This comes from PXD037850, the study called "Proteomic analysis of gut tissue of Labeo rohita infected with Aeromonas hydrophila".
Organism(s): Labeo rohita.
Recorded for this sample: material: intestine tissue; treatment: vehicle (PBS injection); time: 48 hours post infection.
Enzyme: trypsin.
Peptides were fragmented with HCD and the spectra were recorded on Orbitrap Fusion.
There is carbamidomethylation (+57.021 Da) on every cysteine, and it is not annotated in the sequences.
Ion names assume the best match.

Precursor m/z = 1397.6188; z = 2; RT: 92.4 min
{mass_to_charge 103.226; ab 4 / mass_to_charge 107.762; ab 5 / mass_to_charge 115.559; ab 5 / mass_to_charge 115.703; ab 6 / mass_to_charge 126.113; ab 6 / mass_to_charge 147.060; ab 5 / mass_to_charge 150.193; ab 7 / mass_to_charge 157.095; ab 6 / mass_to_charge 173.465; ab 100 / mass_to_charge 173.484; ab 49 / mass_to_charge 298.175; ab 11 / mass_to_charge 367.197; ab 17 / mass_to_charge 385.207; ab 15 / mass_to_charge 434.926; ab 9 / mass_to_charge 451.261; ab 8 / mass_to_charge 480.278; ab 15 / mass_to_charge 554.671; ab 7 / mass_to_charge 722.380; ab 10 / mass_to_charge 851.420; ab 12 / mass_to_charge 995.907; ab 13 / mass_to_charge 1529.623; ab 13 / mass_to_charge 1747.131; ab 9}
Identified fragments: b4-H2O 367.197; b4 385.207; b5-H2O 480.278; y13 1529.623; y7 851.420; b3 298.175; y6 722.380; y3 451.261; a2 157.095
Sequence: SPLSICFPEYAGDNNYDEAAEYIR
Confidence in the match: 90%
Modifications: only the fixed ones
Molecular formula: C123H176N30O43S
Bond coverage: 6 of 23
Observed mass: 2793.223 Da
Order not fixed by the main ion series: S1-L3, I5-A11, G12-D17, A19-E21, Y22-R24